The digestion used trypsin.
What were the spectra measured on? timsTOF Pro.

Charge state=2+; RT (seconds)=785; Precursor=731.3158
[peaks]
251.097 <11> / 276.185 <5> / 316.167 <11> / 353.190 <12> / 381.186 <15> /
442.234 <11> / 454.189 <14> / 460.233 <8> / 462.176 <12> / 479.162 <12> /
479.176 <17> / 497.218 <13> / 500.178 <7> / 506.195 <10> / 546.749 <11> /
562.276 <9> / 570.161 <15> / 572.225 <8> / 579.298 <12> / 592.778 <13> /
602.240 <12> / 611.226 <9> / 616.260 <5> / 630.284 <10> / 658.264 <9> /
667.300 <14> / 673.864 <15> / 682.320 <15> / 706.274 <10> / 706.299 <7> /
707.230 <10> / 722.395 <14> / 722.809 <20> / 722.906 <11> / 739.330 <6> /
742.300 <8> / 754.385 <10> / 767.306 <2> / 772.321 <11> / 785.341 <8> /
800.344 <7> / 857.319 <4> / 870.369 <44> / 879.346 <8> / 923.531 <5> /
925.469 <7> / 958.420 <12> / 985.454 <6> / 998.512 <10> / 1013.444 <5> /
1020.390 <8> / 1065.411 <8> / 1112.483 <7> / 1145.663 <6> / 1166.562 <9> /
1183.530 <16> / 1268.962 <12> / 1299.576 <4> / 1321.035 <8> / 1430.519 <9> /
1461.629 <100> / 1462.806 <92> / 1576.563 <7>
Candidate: YDAELMC[Carbamidomethyl]HAHSK (0.99)
Elemental formula: C61H92N18O20S2
Theoretical neutral mass: 1460.6177 Da
Error: -0.4 ppm
Stretches of unproven order: Y1-D2, A9-S11
Ions assigned: y3-H2O = 353.190; y4 = 442.234; b4 = 479.176; internal C[Carbamidomethyl]HAH = 506.195; y5-NH3 = 562.276; y5 = 579.298; b11^2 = 658.264; p-NH3^2 = 722.809; y6 = 739.330; y7 = 870.369; b8 = 1020.390; y9 = 1112.483; y10 = 1183.530; p = 1461.629